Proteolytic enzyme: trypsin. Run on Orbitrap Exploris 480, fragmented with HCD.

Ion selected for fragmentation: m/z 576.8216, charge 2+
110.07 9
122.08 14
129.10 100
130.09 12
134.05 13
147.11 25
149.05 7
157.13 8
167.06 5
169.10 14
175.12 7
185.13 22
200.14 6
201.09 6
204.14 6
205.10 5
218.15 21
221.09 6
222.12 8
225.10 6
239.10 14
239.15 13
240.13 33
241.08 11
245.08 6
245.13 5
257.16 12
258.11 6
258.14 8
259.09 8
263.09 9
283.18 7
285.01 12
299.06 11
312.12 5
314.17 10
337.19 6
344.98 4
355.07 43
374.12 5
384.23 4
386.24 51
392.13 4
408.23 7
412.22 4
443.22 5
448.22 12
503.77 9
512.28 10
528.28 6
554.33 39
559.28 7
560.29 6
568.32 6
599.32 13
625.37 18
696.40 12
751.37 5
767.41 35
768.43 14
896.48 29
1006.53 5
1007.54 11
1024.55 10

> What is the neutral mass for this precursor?
In daltons, 1151.629, from (m/z − 1.00728) × 2.

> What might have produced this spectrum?
KQEAAAPAPAAK
Reliability: confident, 99%

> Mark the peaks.
y1-H2O 129.10
y1-NH3 130.09
y1 147.11
int AP 169.10
y2-H2O 200.14
int EA 201.09
y2 218.15
b2-H2O 239.15
b2-NH3 240.13
b2 257.16
int APAP 337.19
y9++ 384.23
y4 386.24
int PAPAA 408.23
b11++ 503.77
b5 528.28
y6 554.33
precursor-NH3++ 568.32
b6 599.32
y7 625.37
y8 696.40
b8 767.41
y10 896.48
b11 1006.53
y11-NH3 1007.54
y11 1024.55